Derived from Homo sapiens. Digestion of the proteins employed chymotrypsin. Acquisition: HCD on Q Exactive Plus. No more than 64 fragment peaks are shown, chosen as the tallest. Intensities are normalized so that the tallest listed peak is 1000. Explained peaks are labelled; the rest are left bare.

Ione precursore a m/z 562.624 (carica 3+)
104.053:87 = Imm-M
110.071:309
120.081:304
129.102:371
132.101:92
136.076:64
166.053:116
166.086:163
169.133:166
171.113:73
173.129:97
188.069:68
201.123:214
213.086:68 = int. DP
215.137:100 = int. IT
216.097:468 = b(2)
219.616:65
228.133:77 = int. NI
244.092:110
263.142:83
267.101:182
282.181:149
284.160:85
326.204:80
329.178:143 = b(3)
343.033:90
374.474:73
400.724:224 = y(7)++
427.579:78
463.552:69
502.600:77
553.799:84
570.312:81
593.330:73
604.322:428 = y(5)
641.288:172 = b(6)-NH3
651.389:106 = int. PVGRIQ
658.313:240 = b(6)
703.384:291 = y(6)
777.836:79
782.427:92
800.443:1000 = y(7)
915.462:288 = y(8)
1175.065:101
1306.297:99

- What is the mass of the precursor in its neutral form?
  1684.850 Da; that is (m/z − 1.00728) times 3.

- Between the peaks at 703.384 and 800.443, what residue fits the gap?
  Taking the difference yields 97.059, in agreement with proline (P), residue mass 97.053.

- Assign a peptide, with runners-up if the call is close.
  SQITNNIDPVGRIQM
Probability: 0.99
Not ruled out: none found

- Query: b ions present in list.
  b2, b3 and b6.